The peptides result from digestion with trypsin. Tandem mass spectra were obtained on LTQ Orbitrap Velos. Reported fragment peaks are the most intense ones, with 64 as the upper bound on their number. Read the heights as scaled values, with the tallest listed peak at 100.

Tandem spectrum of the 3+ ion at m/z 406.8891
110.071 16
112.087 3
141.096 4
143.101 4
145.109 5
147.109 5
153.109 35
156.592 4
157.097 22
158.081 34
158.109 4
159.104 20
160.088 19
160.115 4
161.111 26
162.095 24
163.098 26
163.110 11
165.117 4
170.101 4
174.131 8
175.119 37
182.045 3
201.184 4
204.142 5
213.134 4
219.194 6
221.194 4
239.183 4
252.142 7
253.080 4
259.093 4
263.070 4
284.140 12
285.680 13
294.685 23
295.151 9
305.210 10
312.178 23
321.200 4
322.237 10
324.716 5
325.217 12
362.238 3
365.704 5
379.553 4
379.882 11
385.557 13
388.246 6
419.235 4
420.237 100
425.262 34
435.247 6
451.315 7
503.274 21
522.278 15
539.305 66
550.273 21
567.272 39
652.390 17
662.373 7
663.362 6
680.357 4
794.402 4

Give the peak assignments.
175.119: y1; 312.178: y2; 156.592: y2²⁺; 425.262: y3; 213.134: y3²⁺; 539.305: y4; 652.390: y5; 420.237: b1; 567.272: b2; 680.357: b3; 794.402: b4; 295.151: y2-NH3; 522.278: y4-NH3; 503.274: b2-CH4SO; 385.557: precursor-CH4SO³⁺; 110.071: imm(H); 112.087: imm(R-NH3); 305.210: cleaved tag

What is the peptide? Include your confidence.
[+304.2054]-DM[+15.9949]INLHR (prob. 99%)

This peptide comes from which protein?
DUF6824 domain-containing protein (PTTT1_LOCUS44159, A0A8J9SGQ0), residues 157 to 163.

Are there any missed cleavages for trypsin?
No site was missed.

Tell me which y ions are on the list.
y1, y2, y3, y4 and y5.

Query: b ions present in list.
b1, b2, b3 and b4.